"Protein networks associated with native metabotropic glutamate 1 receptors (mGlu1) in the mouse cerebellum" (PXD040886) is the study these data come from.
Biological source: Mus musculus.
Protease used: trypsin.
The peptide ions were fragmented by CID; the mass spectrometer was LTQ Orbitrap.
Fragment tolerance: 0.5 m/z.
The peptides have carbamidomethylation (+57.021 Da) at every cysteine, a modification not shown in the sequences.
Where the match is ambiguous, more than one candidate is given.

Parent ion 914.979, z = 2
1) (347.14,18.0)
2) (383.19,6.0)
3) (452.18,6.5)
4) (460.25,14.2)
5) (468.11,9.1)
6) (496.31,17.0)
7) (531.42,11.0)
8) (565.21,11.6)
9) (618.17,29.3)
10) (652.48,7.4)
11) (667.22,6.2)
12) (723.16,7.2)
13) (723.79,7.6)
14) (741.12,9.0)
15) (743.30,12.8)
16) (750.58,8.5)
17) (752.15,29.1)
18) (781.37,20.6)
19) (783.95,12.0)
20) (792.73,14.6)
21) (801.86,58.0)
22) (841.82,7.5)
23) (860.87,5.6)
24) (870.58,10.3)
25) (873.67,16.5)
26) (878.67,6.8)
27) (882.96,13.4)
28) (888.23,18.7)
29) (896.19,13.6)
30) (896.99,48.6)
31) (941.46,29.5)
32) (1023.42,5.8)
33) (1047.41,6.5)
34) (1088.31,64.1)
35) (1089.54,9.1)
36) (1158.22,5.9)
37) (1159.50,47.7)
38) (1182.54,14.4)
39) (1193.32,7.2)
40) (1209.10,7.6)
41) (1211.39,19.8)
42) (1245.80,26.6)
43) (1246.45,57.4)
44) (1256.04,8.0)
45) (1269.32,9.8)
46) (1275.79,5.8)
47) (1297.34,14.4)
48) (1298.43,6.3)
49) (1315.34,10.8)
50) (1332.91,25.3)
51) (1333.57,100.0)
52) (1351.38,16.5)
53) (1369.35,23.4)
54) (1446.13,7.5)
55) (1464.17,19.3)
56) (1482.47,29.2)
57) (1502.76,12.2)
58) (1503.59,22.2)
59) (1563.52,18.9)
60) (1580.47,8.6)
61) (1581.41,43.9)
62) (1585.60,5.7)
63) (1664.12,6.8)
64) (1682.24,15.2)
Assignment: LLVGLSSAM[Oxidation]CYSALVTK (high)
Molecular formula: C80H137N19O25S2
Backbone bonds with an ion: 14 of 16
Organism: Mus musculus
Annotation: 347.14 [y3]; 383.19 [b4]; 460.25 [y4]; 468.11 [a5]; 496.31 [b5]; 531.42 [y5]; 565.21 [b6-H2O]; 618.17 [y6]; 652.48 [b7-H2O]; 667.22 [y12++]; 723.16 [b8-H2O]; 723.79 [y13++]; 741.12 [b8]; 743.30 [y14-H2O++]; 752.15 [y14++]; 781.37 [y7]; 801.86 [y15++]; 888.23 [b9]; 941.46 [y8]; 1088.31 [y9]; 1159.50 [y10]; 1193.32 [b11-H2O]; 1211.39 [b11]; 1246.45 [y11]; 1333.57 [y12]; 1351.38 [b13-H2O]; 1369.35 [b13]; 1482.47 [b14]; 1503.59 [y14]; 1563.52 [b15-H2O]; 1581.41 [b15]; 1585.60 [y15-NH3]